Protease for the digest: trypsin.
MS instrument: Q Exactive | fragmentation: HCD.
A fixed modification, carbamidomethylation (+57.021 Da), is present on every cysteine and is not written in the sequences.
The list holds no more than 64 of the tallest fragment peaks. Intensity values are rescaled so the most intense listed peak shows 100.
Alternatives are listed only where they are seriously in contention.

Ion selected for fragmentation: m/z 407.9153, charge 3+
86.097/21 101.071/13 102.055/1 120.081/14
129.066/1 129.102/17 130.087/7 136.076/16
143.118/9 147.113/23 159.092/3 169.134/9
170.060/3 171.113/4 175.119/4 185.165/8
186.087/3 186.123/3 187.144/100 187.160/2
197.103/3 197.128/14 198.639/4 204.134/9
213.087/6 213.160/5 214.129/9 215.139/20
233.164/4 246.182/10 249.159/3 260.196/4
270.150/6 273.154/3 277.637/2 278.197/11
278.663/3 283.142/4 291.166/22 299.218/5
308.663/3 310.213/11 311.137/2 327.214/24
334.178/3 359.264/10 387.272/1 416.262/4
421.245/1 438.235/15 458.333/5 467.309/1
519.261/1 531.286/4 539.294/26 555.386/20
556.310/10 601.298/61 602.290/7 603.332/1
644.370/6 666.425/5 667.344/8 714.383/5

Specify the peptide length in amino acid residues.
Number of residues: 11.

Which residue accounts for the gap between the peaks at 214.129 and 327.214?
Subtraction gives 113.085, which matches the residue mass of leucine or isoleucine (L/I) (113.084).

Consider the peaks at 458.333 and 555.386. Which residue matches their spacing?
The residue matching the gap of 97.053 is proline (P), residue mass 97.053.

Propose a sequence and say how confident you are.
GRLPDQPVIVK
Confidence in the match: very high
Next best: none in contention

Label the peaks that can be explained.
147.113: y1; 246.182: y2; 359.264: y3; 458.333: y4; 555.386: y5; 278.197: y5^2+; 214.129: b2; 327.214: b3; 539.294: b5; 270.150: b5^2+; 334.178: b6^2+; 129.102: y1-H2O; 130.087: y1-NH3; 197.103: b2-NH3; 299.218: a3; 310.213: PVI internal; 86.097: imm(L/I); 101.071: imm(Q)

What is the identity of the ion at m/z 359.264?
The ion observed at m/z 359.264 is y3. It represents the last 3 residues (IVK), charge 1+.

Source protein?
Large ribosomal subunit protein uL15 (PSYICH_LOCUS5998, A0A9P0CMT3), residues 78 to 88.

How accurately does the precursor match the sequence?
m/z calculated: 407.9153. Resulting error: 0.0 ppm.

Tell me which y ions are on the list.
y1, y2, y3, y4 and y5.